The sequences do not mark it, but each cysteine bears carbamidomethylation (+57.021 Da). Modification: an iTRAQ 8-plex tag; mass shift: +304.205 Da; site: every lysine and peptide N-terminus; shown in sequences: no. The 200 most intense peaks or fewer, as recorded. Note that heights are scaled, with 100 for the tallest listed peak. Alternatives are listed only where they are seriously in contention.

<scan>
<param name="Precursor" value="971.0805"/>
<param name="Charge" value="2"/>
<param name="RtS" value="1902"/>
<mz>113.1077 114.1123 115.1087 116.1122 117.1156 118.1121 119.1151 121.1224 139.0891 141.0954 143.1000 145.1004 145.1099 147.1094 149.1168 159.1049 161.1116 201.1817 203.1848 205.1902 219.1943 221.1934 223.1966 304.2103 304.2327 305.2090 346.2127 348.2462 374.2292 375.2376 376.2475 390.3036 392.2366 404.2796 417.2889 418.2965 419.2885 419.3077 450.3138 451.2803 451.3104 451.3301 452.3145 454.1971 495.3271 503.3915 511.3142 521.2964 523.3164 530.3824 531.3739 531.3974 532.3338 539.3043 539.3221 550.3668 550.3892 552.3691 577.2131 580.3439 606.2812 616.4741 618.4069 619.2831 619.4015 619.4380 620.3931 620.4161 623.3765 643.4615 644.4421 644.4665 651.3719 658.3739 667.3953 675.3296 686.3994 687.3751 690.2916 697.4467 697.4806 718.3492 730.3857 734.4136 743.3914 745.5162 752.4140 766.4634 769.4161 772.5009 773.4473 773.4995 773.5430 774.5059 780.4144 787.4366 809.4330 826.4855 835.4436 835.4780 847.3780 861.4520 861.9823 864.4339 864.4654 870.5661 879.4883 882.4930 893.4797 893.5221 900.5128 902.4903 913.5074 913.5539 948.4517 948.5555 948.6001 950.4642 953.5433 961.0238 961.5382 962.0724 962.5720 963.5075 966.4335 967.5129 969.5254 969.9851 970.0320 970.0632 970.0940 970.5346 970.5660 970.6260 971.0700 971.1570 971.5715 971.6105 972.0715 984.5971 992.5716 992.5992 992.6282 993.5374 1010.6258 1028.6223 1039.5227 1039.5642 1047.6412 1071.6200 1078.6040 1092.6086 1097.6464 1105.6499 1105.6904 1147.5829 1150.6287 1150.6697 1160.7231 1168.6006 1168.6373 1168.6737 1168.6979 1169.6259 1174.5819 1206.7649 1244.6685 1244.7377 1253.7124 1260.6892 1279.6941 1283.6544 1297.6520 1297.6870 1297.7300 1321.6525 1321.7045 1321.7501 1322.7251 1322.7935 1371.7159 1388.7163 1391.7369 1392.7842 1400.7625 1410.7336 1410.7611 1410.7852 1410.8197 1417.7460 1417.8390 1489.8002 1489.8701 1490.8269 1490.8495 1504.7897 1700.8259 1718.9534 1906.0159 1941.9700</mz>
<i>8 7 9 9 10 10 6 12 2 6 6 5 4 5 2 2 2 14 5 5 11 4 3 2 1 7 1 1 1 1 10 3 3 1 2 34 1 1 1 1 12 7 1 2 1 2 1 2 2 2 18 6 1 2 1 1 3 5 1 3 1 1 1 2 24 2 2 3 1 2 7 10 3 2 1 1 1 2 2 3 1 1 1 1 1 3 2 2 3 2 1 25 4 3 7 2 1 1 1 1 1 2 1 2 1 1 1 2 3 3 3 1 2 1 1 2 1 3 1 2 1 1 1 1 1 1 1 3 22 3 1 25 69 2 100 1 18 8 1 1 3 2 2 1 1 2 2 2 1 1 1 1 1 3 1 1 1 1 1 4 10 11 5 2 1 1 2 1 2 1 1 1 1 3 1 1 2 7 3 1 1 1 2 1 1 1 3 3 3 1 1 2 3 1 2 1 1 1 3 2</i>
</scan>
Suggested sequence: LILEPSASEFVK
Posterior probability: 99%
Formula: C76[13C]14H149N19[15N]2O25; Monoisotopic mass: 1940.1444 Da; Backbone bonds with an ion: 10 of 11; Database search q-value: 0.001; Neutral mass: 1940.146 Da
Peaks accounted for: 113.1077 reporter ion; 114.1123 reporter ion; 115.1087 reporter ion; 116.1122 reporter ion; 117.1156 reporter ion; 118.1121 reporter ion; 119.1151 reporter ion; 121.1224 reporter ion; 305.2090 intact tag; 390.3036 a1; 418.2965 b1; 451.3104 y1; 452.3145 y1 isotope; 503.3915 a2; 531.3739 b2; 550.3892 y2; 616.4741 a3; 644.4665 b3; 697.4467 y3; 773.4995 b4; 774.5059 b4 isotope; 826.4855 y4; 870.5661 b5; 913.5074 y5; 962.0724 parent-H2O 2+; 962.5720 parent-H2O 2+ isotope; 971.0700 parent 2+; 971.5715 parent 2+ isotope; 972.0715 parent 2+ 2nd isotope; 1010.6258 b7-H2O; 1028.6223 b7; 1097.6464 b8-H2O; 1150.6287 y8-H2O; 1168.6373 y8; 1279.6941 y9-H2O; 1297.6870 y9; 1391.7369 b10; 1392.7842 y10-H2O; 1410.7852 y10; 1490.8495 b11

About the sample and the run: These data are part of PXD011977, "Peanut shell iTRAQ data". Source organism: Arachis hypogaea. Sample conditions: run type: fraction series; material: shell; extract: high-pH reversed-phase peptide fraction; itraq channels: mixed treatment conditions. The digest was prepared with trypsin. The instrument used was TripleTOF 5600.